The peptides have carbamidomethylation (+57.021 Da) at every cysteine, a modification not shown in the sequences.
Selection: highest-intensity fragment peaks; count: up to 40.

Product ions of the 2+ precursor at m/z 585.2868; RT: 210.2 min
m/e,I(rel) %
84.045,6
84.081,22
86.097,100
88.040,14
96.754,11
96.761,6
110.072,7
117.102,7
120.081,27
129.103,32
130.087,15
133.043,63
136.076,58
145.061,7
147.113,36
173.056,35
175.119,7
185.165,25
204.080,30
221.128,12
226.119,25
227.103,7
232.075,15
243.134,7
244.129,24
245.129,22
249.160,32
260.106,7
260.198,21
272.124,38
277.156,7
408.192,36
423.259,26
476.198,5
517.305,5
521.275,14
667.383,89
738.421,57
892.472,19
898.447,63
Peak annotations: imm(K-NH3) (84.081); imm(L/I) (86.097); a1 (88.040); imm(F) (120.081); y1-H2O (129.103); y1-NH3 (130.087); imm(C(cam)) (133.043); imm(Y) (136.076); a2 (145.061); y1 (147.113); b2 (173.056); internal CA-CO (204.080); internal CA (232.075); a3 (244.129); internal PF (245.129); internal YL-CO (249.160); internal VC (260.106); y2 (260.198); b3 (272.124); internal YL (277.156); internal PFY (408.192); y3 (423.259); internal CAPF (476.198); internal PFYL (521.275); y5 (667.383); y6 (738.421); y7 (898.447)
Best match: DGVCAPFYLK
Confidence in the match: near certain
Not ruled out: nothing close
Mods: only the fixed ones | Chemical formula: C54H80N12O15S | Theoretical neutral mass: 1168.5587 Da | Error: +0.3 ppm | Matched intensity: 86% | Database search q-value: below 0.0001 | Measured neutral mass: 1168.559 Da | Residues whose order the peaks leave open: D1-G2, P6-F7

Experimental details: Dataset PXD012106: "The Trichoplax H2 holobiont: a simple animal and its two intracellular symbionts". The analysed material came from Trichoplax sp. H2. Sample conditions: material: whole animals. Digestion protease: trypsin. MS2 spectra: HCD, acquired on Q Exactive.